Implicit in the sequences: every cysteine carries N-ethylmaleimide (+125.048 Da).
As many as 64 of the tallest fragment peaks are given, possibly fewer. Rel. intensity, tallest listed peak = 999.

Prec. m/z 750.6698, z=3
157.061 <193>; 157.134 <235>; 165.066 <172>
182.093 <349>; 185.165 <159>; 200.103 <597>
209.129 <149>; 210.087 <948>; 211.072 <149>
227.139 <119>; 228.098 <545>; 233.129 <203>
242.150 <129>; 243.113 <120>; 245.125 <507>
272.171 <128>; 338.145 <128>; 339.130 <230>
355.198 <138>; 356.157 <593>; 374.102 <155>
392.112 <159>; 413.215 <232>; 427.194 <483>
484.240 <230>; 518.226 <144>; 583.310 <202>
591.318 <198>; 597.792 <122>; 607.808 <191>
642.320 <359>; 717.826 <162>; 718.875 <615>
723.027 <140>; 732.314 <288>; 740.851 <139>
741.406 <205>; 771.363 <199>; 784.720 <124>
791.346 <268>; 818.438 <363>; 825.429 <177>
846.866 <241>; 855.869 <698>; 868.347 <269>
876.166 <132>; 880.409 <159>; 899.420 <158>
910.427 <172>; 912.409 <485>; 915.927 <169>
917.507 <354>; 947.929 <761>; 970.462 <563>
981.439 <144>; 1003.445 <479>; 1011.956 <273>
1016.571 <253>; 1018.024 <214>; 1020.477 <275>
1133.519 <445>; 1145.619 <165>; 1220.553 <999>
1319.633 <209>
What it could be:
1) [+42.0106]-NAQAIEDM[+15.9949]VSYAQETQHEK	0.80
Observed mass: 2248.988 Da
Peak identities: 1220.553 is y10, 210.087 is b2-H2O, 947.929 is y16²⁺, 855.869 is y14²⁺, 200.103 is a2, 356.157 is b3, 970.462 is y8, 228.098 is b2, 912.409 is y15²⁺, 427.194 is b4, 1003.445 is y17-NH3²⁺, 1133.519 is y9, 642.320 is y5, 1011.956 is y17²⁺, 791.346 is y13²⁺, 846.866 is y14-H2O²⁺, 413.215 is y3, 339.130 is b3-NH3, 1319.633 is y11, 771.363 is y6, 157.061 is b1, 915.927 is y16-CH4SO²⁺, 392.112 is internal EDM[+15.9949], 880.409 is y15-CH4SO²⁺, 899.420 is y7, 374.102 is internal EDM[+15.9949]-H2O, 211.072 is b2-NH3, 338.145 is b3-H2O

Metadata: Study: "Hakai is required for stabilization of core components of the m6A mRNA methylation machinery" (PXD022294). The sample is from Drosophila melanogaster. The protein sample was treated with trypsin for digestion. These are HCD spectra acquired on Q Exactive Plus.